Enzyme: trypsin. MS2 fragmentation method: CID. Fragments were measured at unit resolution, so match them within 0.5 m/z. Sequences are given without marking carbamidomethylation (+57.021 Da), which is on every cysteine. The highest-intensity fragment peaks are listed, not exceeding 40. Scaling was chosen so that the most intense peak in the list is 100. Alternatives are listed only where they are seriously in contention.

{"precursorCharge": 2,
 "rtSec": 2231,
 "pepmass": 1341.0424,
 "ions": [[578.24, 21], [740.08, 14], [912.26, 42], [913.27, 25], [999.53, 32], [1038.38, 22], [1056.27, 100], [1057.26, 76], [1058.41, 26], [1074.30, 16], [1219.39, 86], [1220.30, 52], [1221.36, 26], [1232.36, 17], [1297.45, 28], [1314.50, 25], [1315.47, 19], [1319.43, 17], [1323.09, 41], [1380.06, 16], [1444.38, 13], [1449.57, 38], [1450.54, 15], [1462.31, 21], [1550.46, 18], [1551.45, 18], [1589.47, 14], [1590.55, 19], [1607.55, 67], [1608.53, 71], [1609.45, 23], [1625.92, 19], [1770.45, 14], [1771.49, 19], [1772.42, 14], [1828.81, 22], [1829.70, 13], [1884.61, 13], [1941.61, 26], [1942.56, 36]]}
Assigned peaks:
m/z 578.24: y(6)
m/z 912.26: y(10)
m/z 999.53: y(11)
m/z 1056.27: y(12)
m/z 1219.39: y(13)
m/z 1449.57: y(15)
m/z 1550.46: y(16)
m/z 1607.55: y(17)
m/z 1770.45: y(18)
m/z 1884.61: y(20)
m/z 1941.61: y(21)
m/z 740.08: b(7)
m/z 1074.30: b(11)
m/z 1232.36: b(13)
m/z 1462.31: b(15)
m/z 1038.38: y(12)-H2O
m/z 1589.47: y(17)-H2O
m/z 1590.55: y(17)-NH3
m/z 1444.38: b(15)-H2O
m/z 913.27: y(10) isotope
m/z 1057.26: y(12) isotope
m/z 1220.30: y(13) isotope
m/z 1450.54: y(15) isotope
m/z 1551.45: y(16) isotope
m/z 1608.53: y(17) isotope
m/z 1771.49: y(18) isotope
m/z 1942.56: y(21) isotope
First choice: YGSDDTTGGGYGTTEYGSGGGYGSTEGK
ID confidence: 0.90
Molecular formula: C111H157N29O49 | Precursor mass error: +0.7 ppm | Cleavages seen: 11 of 27 | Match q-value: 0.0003 | Stretches of unproven order: Y1-T7, T14-E15, G19-Y22, G23-K28